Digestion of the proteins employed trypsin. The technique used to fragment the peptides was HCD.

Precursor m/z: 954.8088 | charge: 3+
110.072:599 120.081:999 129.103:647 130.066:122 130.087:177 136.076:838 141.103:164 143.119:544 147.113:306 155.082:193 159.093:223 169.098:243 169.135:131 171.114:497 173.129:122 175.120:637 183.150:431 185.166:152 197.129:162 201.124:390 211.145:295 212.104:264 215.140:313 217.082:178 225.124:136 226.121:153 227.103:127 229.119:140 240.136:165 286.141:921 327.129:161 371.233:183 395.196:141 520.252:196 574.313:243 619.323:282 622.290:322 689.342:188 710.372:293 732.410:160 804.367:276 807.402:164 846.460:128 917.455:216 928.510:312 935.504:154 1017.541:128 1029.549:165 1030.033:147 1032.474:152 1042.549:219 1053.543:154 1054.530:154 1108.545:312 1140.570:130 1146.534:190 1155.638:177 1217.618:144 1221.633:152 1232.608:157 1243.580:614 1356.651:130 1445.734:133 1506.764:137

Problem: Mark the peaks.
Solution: {"y(1) +R": 175.12, "y(4) +YVH": 574.31, "y(5) +D": 689.34, "y(6) +D": 804.37, "y(7) +I": 917.46, "y(8) +D": 1032.47, "y(9) +N": 1146.53, "y(10) +P": 1243.58, "y(10)^2": 622.29, "y(11) +L": 1356.65, "y(21)^2": 1232.61, "b(2) +GL": 171.11, "b(3) +D": 286.14, "b(7)": 710.37, "b(10) +AHV": 1017.54, "b(14)": 1506.76, "b(19)^2": 1030.03, "a(2)": 143.12, "int. IP-28": 183.15, "int. LD-28": 201.12, "int. IP": 211.15, "int. PN": 212.10, "int. LD": 229.12, "int. PND": 327.13, "int. PDVAH": 520.25, "int. PDVAHV": 619.32, "immonium H": 110.07, "immonium F": 120.08, "immonium Y": 136.08}

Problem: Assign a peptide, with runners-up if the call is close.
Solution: {"GLDIPDVAHVINFDLPNDIDDYVHR": "99%"}

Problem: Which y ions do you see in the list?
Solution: y1, y4, y5, y6, y7, y8, y9, y10, y11 and y21.

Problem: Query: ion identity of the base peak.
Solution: Ion: immonium F. m/z: 120.081. Corresponds to the immonium ion of phenylalanine.

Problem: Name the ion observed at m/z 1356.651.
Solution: At m/z 1356.651: y(11), corresponding to the last 11 residues (LPNDIDDYVHR), charge 1+.